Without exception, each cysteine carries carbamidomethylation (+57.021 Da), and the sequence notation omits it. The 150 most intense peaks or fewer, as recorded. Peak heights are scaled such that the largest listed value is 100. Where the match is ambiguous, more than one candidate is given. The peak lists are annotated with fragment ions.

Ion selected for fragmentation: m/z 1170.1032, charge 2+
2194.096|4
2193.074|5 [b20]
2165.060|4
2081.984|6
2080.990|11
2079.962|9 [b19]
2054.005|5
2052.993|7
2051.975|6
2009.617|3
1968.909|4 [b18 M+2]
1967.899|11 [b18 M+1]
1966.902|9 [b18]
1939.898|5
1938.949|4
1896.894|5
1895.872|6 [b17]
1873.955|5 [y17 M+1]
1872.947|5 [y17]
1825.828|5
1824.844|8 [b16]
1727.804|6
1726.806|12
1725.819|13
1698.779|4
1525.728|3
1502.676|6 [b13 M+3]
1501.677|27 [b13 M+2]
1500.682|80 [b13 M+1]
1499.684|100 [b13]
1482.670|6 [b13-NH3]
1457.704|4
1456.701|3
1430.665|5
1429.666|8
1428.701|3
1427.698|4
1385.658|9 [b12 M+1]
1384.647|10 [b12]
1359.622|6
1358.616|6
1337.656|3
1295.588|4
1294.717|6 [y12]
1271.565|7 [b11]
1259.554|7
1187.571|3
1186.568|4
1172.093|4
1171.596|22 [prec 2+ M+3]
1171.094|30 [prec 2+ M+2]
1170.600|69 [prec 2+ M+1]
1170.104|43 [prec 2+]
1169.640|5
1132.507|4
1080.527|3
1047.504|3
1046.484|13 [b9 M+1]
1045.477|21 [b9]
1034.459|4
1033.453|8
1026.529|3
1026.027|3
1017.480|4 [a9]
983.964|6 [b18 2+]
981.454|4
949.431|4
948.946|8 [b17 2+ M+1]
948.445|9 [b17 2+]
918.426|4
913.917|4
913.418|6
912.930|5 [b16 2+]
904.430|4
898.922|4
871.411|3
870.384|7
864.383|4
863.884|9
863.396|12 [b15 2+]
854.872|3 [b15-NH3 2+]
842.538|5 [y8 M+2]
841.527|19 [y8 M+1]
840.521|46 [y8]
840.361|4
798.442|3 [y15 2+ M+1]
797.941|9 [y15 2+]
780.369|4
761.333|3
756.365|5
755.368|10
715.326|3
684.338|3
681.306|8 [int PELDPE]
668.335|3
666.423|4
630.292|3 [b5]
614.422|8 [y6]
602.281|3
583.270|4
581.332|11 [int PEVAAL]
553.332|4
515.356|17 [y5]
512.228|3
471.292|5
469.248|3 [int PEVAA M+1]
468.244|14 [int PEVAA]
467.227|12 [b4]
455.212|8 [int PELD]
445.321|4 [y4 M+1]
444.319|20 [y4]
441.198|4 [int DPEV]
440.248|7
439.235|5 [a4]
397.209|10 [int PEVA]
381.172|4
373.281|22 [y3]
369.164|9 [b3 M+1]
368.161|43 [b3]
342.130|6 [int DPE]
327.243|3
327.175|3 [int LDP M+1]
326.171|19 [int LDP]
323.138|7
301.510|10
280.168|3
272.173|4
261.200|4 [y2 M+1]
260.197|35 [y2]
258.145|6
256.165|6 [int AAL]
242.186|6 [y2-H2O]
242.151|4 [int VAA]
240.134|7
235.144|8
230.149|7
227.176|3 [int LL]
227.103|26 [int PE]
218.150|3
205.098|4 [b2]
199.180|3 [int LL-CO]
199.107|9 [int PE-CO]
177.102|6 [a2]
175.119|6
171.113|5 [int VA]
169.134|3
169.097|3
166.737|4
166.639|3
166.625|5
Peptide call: GFYVYDSGRPELDPEVAALLK
Estimated confidence: very high
Elemental formula: C108H163N25O33
Backbone bonds with an ion: 15 of 20
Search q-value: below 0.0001

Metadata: Sample organism: Streptomyces peucetius subsp. caesius. The industrial Streptomyces peucetius strain G001 was engineered with aclarubicin and rhodomycin pathway genes and a dnrS deletion to produce N,N-dimethylated anthracyclines. Label-free quantitative proteomics of the engineered strain MAG304, grown in E1 medium and harvested after 2, 3 or 4 days, was used to check whether the P450 DoxA is abundant enough. Protein digestion was performed with trypsin. Precursors were fragmented using HCD; instrument: Q Exactive HF.